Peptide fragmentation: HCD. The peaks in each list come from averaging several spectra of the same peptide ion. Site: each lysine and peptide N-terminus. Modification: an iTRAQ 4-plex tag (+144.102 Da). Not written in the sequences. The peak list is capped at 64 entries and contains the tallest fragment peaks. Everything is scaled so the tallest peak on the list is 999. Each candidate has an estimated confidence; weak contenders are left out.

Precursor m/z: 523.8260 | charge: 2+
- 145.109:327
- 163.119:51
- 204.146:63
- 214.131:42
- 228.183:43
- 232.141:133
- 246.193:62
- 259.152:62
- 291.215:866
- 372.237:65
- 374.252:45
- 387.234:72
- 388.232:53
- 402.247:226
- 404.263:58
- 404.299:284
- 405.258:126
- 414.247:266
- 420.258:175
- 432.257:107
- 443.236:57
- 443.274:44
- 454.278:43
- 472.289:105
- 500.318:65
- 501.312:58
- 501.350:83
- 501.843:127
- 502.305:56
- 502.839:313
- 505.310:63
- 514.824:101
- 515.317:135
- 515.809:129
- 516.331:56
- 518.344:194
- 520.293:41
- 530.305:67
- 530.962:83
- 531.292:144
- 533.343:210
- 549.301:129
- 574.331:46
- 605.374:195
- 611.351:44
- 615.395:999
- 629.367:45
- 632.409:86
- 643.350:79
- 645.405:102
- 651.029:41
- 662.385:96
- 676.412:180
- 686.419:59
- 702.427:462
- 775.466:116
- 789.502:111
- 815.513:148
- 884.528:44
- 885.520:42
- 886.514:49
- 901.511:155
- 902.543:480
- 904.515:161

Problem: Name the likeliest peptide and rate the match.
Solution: SISPNLK [confident]

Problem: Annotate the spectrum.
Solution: y4 = 615.395 | y1 = 291.215 | y5 = 702.427 | whole tag = 145.109 | y2 = 404.299 | b3-H2O = 414.247 | y3 = 518.344 | y6 = 815.513 | prec-NH3^2 = 515.317 | b1 = 232.141 | b3 = 432.257 | prec-H2O^2 = 514.824 | b5 = 643.350 | a1 = 204.146 | a3 = 404.263 | y3-NH3 = 501.312

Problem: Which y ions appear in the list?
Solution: y1, y2, y3, y4, y5 and y6.